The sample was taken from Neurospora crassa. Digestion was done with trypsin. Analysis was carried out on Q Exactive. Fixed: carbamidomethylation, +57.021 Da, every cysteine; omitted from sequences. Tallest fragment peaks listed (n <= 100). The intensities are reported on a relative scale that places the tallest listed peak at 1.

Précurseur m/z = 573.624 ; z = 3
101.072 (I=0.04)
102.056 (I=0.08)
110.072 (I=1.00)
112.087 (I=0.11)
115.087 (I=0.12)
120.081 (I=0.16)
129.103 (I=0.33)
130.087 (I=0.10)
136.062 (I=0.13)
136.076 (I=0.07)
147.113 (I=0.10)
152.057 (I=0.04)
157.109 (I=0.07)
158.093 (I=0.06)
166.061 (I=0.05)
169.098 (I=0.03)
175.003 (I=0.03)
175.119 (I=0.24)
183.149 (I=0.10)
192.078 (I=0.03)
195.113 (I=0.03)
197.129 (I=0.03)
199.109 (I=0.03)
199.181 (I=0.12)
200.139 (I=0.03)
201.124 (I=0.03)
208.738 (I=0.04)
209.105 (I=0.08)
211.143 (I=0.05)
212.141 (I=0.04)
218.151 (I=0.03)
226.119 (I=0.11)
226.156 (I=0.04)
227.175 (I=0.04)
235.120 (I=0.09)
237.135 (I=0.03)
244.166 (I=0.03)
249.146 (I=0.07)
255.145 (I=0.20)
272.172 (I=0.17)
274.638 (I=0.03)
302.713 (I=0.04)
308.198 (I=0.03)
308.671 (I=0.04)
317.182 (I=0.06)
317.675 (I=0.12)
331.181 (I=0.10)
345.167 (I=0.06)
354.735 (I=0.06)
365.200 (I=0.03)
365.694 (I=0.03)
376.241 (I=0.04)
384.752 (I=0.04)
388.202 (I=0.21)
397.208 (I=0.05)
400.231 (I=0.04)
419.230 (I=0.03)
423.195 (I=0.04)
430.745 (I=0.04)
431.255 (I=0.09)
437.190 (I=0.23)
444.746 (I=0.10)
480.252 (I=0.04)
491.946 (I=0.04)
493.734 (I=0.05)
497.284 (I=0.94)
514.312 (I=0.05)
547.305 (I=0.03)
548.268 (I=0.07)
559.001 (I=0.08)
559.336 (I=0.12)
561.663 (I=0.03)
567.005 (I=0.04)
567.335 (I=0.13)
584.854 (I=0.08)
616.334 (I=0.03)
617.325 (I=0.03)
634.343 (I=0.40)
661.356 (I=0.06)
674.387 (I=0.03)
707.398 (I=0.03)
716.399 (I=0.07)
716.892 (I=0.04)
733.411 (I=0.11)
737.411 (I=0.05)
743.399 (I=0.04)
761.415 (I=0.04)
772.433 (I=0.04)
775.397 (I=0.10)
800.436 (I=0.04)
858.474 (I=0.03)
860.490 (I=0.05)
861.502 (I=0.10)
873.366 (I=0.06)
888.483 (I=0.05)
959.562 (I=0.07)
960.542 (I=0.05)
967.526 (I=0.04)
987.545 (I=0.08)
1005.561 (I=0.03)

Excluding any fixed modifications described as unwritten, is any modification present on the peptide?
Yes, phosphorylation on S5.

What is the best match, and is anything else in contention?
AHRNS[+79.9663]LNLVHPQPR
Confidence in the match: 0.99

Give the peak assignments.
[(101.072, "Q immonium"), (110.072, "H immonium"), (112.087, "R-NH3 immonium"), (157.109, "y1-H2O"), (158.093, "y1-NH3"), (175.119, "y1"), (209.105, "b2"), (226.119, "PQ internal"), (235.120, "HP internal"), (237.135, "VH internal"), (249.146, "y4++"), (255.145, "y2-NH3"), (272.172, "y2"), (274.638, "b5-H3PO4++"), (317.675, "y5++"), (331.181, "b6-H3PO4++"), (388.202, "b7-H3PO4++"), (400.231, "y3"), (437.190, "b7++"), (444.746, "b8-H3PO4++"), (480.252, "y4-NH3"), (493.734, "b8++"), (497.284, "y4"), (548.268, "b5-H3PO4"), (634.343, "y5"), (661.356, "b6-H3PO4"), (733.411, "y6"), (775.397, "b7-H3PO4"), (873.366, "b7"), (888.483, "b8-H3PO4"), (960.542, "y8"), (987.545, "b9-H3PO4")]